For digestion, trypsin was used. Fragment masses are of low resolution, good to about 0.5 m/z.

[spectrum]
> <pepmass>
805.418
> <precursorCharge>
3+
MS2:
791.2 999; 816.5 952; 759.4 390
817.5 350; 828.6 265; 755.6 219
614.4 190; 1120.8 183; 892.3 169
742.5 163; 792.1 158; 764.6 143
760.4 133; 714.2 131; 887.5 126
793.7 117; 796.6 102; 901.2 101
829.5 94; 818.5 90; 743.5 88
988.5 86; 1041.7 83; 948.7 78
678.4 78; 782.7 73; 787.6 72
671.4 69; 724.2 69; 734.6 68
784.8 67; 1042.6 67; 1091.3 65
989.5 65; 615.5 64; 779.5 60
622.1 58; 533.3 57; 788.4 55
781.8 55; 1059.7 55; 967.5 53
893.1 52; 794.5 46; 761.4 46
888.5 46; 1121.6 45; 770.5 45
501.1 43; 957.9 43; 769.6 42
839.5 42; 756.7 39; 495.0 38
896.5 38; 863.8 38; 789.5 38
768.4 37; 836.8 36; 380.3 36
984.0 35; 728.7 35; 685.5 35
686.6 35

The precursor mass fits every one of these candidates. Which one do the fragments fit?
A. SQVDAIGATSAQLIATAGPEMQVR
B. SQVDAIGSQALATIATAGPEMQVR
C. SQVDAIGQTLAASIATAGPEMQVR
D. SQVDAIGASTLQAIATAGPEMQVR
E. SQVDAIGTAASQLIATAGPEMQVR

Final answer: D, SQVDAIGASTLQAIATAGPEMQVR. b and y ions matched: 15 for A, 15 for B, 13 for C, 19 for D and 13 for E.

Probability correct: 99%
Assigned peaks:
  791.2 b17-H2O++
  816.5 y7+
  759.4 y6+
  817.5 y7+ isotope
  755.6 b16-H2O++
  614.4 b6+
  1120.8 b23++
  892.3 y18-H2O++
  742.5 b8+
  764.6 b16++
  760.4 y6+ isotope
  714.2 b15++
  887.5 y8+
  793.7 y15++
  901.2 y18++
  743.5 b8+ isotope
  988.5 y9+
  1041.7 y21-H2O++
  671.4 b7+
  989.5 y9+ isotope
  615.5 b6+ isotope
  533.3 y4+
  1059.7 y10+
  888.5 y8+ isotope
  380.3 y6++